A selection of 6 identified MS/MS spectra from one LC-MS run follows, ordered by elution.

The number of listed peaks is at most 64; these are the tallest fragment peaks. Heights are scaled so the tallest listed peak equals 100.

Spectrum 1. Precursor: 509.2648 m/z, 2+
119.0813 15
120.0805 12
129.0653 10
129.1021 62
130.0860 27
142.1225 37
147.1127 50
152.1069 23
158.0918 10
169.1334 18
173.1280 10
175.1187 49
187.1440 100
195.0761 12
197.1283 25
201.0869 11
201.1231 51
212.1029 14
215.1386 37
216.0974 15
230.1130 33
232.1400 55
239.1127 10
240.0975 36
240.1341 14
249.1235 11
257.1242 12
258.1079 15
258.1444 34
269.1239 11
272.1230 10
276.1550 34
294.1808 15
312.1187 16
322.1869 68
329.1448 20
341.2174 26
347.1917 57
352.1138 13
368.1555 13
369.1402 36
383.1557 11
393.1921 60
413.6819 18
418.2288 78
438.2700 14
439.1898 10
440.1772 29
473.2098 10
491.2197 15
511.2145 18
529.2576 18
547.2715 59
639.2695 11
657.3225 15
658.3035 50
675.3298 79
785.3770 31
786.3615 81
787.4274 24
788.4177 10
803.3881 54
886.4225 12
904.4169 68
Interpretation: LTQQEAAEK
Probability: 0.99
Mods: none
Chemical formula: C42H72N12O17
Calculated monoisotopic mass: 1016.5138 Da
Precursor mass error: +1.2 ppm
Cleavages seen: 7 of 8
Measured neutral mass: 1016.515 Da
Residues whose order the peaks leave open: L1-T2
Peak identities: 147.1127 is y1 | 276.1550 is y2 | 347.1917 is y3 | 418.2288 is y4 | 547.2715 is y5 | 675.3298 is y6 | 803.3881 is y7 | 215.1386 is b2 | 129.1021 is y1-H2O | 130.0860 is y1-NH3 | 258.1444 is y2-H2O | 529.2576 is y5-H2O | 657.3225 is y6-H2O | 658.3035 is y6-NH3 | 785.3770 is y7-H2O | 786.3615 is y7-NH3 | 393.1921 is y7-H2O²⁺ | 886.4225 is y8-H2O | 197.1283 is b2-H2O | 187.1440 is a2 | 201.0869 is int. EA | 212.1029 is int. TQ-H2O | 230.1130 is int. TQ | 240.0975 is int. QE-H2O | 257.1242 is int. QQ | 258.1079 is int. QE | 272.1230 is int. EAA | 329.1448 is int. QEA

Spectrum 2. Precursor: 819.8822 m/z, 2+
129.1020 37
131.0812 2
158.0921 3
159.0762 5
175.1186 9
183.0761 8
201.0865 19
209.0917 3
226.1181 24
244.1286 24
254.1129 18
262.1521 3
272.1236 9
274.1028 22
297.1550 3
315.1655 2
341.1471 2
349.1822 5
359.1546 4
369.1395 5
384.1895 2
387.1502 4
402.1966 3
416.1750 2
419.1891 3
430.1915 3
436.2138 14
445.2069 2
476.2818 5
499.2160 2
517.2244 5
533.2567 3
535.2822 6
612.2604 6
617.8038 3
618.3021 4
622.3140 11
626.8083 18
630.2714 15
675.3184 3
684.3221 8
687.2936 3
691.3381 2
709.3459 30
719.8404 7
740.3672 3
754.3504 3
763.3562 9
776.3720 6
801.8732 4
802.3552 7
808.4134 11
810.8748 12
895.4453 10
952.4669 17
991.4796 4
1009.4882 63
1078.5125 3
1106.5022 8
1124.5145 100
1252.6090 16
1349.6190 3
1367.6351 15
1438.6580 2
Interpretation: (carb)-ASADKNGGSVSSVSSSR
Probability: 0.90
Mods: carbamylation on the N-terminus
Chemical formula: C62H107N23O29
Calculated monoisotopic mass: 1637.7605 Da
Precursor mass error: -6.5 ppm
Cleavages seen: 11 of 16
Measured neutral mass: 1637.750 Da
Residues whose order the peaks leave open: A1-N6
Peak identities: 175.1186 is y1 | 262.1521 is y2 | 349.1822 is y3 | 436.2138 is y4 | 535.2822 is y5 | 622.3140 is y6 | 709.3459 is y7 | 808.4134 is y8 | 895.4453 is y9 | 952.4669 is y10 | 1009.4882 is y11 | 158.0921 is y1-NH3 | 419.1891 is y4-NH3 | 691.3381 is y7-H2O | 991.4796 is y11-H2O | 1106.5022 is y12-NH3 | 617.8038 is y13-NH3²⁺ | 1349.6190 is y14-NH3 | 675.3184 is y14-NH3²⁺ | 754.3504 is y16-NH3²⁺ | 499.2160 is b5-NH3 | 810.8748 is prec-H2O²⁺ | 226.1181 is int. GSV-H2O | 244.1286 is int. GSV | 274.1028 is int. SAD | 315.1655 is int. ADK | 402.1966 is int. SADK | 618.3021 is y13-NH3²⁺ M+1

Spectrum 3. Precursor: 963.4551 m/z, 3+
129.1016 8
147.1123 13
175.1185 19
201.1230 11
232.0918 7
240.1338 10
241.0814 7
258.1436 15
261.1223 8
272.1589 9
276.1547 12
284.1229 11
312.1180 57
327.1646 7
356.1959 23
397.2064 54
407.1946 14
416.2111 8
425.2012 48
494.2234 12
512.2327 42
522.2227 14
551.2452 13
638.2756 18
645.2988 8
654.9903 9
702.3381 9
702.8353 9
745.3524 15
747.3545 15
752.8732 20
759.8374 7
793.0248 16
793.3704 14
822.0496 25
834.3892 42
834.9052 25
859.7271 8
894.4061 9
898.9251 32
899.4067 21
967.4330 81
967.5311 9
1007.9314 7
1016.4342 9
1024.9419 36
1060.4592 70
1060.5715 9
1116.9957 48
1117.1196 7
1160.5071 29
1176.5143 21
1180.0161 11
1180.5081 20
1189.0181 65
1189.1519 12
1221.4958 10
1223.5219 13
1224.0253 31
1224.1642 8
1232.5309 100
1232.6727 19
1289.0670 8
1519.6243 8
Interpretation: (pyro)-QEALSGSLADHEYTARPNAFGMAQANR
Probability: 0.90
Mods: cyclisation to pyroglutamate on the N-terminus
Chemical formula: C122H186N38O42S
Calculated monoisotopic mass: 2887.3308 Da
Precursor mass error: +4.4 ppm
Cleavages seen: 8 of 26
Measured neutral mass: 2887.343 Da
Residues whose order the peaks leave open: Q1-E2, G6-H11, E12-Y13, T14-F20, G21-N26
Peak identities: 175.1185 is y1 | 747.3545 is y7 | 752.8732 is y14²⁺ | 898.9251 is y16²⁺ | 241.0814 is b2 | 312.1180 is b3 | 425.2012 is b4 | 512.2327 is b5 | 407.1946 is b4-H2O | 494.2234 is b5-H2O | 551.2452 is b6-H2O | 638.2756 is b7-H2O | 284.1229 is a3 | 397.2064 is a4 | 232.0918 is int. SGS | 240.1338 is int. LSG-H2O | 258.1436 is int. LSG | 272.1589 is int. ALS

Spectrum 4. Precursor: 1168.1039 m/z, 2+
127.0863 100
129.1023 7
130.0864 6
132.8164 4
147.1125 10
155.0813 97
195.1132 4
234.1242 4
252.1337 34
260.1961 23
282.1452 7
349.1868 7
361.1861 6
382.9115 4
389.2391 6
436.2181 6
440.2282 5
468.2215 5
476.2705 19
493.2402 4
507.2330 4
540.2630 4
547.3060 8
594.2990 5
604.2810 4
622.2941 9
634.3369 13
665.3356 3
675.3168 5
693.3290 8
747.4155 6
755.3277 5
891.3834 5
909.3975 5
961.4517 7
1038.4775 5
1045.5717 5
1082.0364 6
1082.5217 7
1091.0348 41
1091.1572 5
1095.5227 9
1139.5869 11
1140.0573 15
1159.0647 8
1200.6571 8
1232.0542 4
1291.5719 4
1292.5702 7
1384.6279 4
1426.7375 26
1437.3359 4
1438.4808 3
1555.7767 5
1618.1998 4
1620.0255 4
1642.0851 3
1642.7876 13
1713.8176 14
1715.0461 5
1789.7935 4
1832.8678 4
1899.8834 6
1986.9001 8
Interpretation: GPPPSWASEPERPSILSASELK
Probability: 0.99
Mods: none
Chemical formula: C104H163N27O34
Calculated monoisotopic mass: 2334.1856 Da
Precursor mass error: +3.3 ppm
Cleavages seen: 13 of 21
Measured neutral mass: 2334.193 Da
Residues whose order the peaks leave open: S8-L16
Peak identities: 147.1125 is y1 | 260.1961 is y2 | 389.2391 is y3 | 476.2705 is y4 | 547.3060 is y5 | 634.3369 is y6 | 1139.5869 is y21²⁺ | 155.0813 is b2 | 252.1337 is b3 | 349.1868 is b4 | 436.2181 is b5 | 622.2941 is b6 | 693.3290 is b7 | 129.1023 is y1-H2O | 130.0864 is y1-NH3 | 234.1242 is b3-H2O | 604.2810 is b6-H2O | 675.3168 is b7-H2O | 127.0863 is a2 | 594.2990 is a6 | 665.3356 is a7 | 195.1132 is int. PP | 282.1452 is int. PPS | 468.2215 is int. PPSW

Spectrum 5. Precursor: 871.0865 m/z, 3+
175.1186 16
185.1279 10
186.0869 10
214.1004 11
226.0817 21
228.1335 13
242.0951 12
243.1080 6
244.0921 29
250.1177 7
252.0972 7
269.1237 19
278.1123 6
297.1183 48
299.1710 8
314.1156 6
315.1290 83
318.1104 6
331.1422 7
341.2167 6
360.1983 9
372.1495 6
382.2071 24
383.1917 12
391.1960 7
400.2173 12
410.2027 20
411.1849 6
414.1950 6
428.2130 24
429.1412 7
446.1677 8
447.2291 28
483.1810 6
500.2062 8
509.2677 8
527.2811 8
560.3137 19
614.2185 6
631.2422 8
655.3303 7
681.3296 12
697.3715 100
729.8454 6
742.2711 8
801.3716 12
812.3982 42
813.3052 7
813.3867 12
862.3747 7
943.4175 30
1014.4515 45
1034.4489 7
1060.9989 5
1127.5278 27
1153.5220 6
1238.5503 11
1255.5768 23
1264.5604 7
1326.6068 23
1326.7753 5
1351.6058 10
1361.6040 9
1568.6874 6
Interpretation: ENALVQMADANQAQLAMN(deam)HLSGQR
Probability: 0.85
Not ruled out: something else (0.15)
Mods: deamidation on N18
Chemical formula: C106H175N35O38S2
Calculated monoisotopic mass: 2610.2279 Da
Precursor mass error: +3.8 ppm
Cleavages seen: 10 of 23
Measured neutral mass: 2610.238 Da
Residues whose order the peaks leave open: E1-N2, Q6-M17, G22-Q23
Peak identities: 175.1186 is y1 | 360.1983 is y3 | 447.2291 is y4 | 560.3137 is y5 | 697.3715 is y6 | 812.3982 is y7 | 244.0921 is b2 | 315.1290 is b3 | 428.2130 is b4 | 527.2811 is b5 | 226.0817 is b2-H2O | 297.1183 is b3-H2O | 410.2027 is b4-H2O | 411.1849 is b4-NH3 | 509.2677 is b5-H2O | 400.2173 is a4 | 185.1279 is int. AL | 186.0869 is int. NA | 228.1335 is int. VQ | 243.1080 is int. NQ | 299.1710 is int. NAL | 318.1104 is int. MAD | 331.1422 is int. QMA | 341.2167 is int. LVQ | 372.1495 is int. ADAN | 446.1677 is int. QMAD

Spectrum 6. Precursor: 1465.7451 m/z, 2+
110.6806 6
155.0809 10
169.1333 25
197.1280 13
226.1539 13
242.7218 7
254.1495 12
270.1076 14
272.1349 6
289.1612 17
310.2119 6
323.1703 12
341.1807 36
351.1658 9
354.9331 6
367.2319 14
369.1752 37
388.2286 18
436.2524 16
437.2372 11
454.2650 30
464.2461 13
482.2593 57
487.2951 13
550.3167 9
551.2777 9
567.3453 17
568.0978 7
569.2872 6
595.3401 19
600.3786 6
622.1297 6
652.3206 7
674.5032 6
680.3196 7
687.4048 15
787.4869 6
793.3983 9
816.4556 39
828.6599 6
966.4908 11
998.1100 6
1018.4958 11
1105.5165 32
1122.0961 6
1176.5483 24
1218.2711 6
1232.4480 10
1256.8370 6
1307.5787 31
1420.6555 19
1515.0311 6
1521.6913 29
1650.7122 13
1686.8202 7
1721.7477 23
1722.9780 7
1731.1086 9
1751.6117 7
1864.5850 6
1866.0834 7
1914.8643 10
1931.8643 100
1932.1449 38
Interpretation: IDGPVISESTPIAETIMASSN(deam)ESLVVNR
Probability: 0.85
Not ruled out: something else (0.15)
Mods: deamidation on N21
Chemical formula: C124H208N32O47S
Calculated monoisotopic mass: 2929.4590 Da
Precursor mass error: +5.7 ppm
Cleavages seen: 9 of 27
Measured neutral mass: 2929.476 Da
Residues whose order the peaks leave open: I1-V5, S7-T10, P11-N21, N27-R28
Peak identities: 289.1612 is y2 | 388.2286 is y3 | 487.2951 is y4 | 600.3786 is y5 | 687.4048 is y6 | 816.4556 is y7 | 966.4908 is y18²⁺ | 482.2593 is b5 | 595.3401 is b6 | 272.1349 is y2-NH3 | 464.2461 is b5-H2O | 793.3983 is b8-H2O | 454.2650 is a5 | 567.3453 is a6 | 254.1495 is int. GPV | 270.1076 is int. DGP | 310.2119 is int. PVI | 367.2319 is int. GPVI | 369.1752 is int. DGPV

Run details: Biological source: Homo sapiens. Experimental condition: clinical group: histologically normal; time: adult; material: CD8+ T cells; extract: basic reversed-phase peptide fractionation; method: basic reversed-phase fractionation, LTQ Orbitrap Elite; fraction: 13. Peptides were generated by digestion with trypsin. The experiment used HCD for fragmentation.